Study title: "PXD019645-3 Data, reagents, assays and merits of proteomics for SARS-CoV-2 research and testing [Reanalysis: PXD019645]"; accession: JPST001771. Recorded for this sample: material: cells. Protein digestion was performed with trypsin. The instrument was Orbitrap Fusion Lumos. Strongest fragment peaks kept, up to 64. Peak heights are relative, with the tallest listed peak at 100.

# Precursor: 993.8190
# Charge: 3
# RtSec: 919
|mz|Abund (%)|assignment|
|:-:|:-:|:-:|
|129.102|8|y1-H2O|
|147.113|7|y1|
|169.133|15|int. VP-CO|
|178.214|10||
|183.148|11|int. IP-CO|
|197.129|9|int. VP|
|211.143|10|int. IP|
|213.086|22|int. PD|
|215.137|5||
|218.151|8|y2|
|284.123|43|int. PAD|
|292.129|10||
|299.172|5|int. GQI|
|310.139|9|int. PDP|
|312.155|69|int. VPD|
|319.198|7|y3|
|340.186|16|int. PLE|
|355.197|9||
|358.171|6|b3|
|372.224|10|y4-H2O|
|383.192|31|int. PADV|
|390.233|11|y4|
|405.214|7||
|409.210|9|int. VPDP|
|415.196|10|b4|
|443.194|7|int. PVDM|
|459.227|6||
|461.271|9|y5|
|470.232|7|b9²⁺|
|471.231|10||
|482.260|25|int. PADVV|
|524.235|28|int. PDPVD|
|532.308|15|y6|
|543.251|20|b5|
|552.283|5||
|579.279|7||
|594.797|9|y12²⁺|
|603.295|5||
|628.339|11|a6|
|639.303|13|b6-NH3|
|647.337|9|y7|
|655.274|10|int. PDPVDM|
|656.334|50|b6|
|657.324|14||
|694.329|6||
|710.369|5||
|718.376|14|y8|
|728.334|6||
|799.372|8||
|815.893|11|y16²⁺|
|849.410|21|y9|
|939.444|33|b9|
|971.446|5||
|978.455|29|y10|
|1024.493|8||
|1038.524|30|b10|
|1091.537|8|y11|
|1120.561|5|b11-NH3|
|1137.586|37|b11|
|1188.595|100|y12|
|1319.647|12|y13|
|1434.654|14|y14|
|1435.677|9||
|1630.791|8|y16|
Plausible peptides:
  NDKGQIPADVVPDPVDMPLEMADAAATAK	99%
Molecular formula: C127H207N33O45S2
Explained intensity: 87%
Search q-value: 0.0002
Precursor neutral mass: 2978.435 Da